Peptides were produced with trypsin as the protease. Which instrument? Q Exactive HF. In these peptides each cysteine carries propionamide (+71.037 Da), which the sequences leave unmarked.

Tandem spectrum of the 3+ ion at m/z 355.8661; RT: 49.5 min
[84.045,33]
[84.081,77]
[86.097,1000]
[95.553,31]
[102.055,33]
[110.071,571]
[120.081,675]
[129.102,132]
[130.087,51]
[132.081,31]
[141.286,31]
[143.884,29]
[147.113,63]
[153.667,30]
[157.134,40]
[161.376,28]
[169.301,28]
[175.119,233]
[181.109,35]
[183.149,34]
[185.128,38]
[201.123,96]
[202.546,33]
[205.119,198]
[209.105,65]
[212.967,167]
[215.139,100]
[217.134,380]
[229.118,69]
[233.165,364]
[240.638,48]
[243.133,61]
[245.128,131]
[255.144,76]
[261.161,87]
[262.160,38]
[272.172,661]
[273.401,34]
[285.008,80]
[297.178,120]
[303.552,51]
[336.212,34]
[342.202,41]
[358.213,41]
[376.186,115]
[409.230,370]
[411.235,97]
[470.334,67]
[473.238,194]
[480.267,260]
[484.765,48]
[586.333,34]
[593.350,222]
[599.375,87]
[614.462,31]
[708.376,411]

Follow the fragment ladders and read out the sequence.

The precursor sits at m/z 355.8661 with charge 3+, so the neutral mass is 1064.576 Da.

From a start of water plus a proton (19.018), the y ions read from the C-terminal end:
y1 175.119: +156.101 = R
y2 272.172: +97.053 = P
y3 409.230: +137.058 = H
y4 480.267: +71.037 = A
y5 593.350: +113.083 = L/I
y6 708.376: +115.026 = D
Interval from the last y ion to the full peptide (MH+): 357.21 = residues left unassigned

Reading from the N-terminal end, the b series starts at a proton (1.007):
b2 245.128: +244.121 = a gap (could be F + P, or L/I + M, in either order)
b3 358.213: +113.085 = L/I
b4 473.238: +115.025 = D

That gives {244.121}LDLAHPR; these steps do not settle the rest. I and L are not distinguished.

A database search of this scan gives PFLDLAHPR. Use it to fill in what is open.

PF weighs 244.121, for the gap of 244.121.
Whole peptide: calculated 1064.577 Da, measured 1064.576.

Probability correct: 99%
Interpreted peaks:
175.119  y1
272.172  y2
409.230  y3
205.119  y3^2+
480.267  y4
240.638  y4^2+
593.350  y5
297.178  y5^2+
708.376  y6
411.235  y7^2+
484.765  y8^2+
245.128  b2
358.213  b3
473.238  b4
255.144  y2-17
217.134  a2
157.134  internal-LA-28
181.109  internal-AH-28
185.128  internal-LA
201.123  internal-LD-28
209.105  internal-AH
229.118  internal-LD
233.165  internal-FL-28
261.161  internal-FL
342.202  internal-LDL
376.186  internal-FLD
86.097  Imm-L/I
110.071  Imm-H
120.081  Imm-F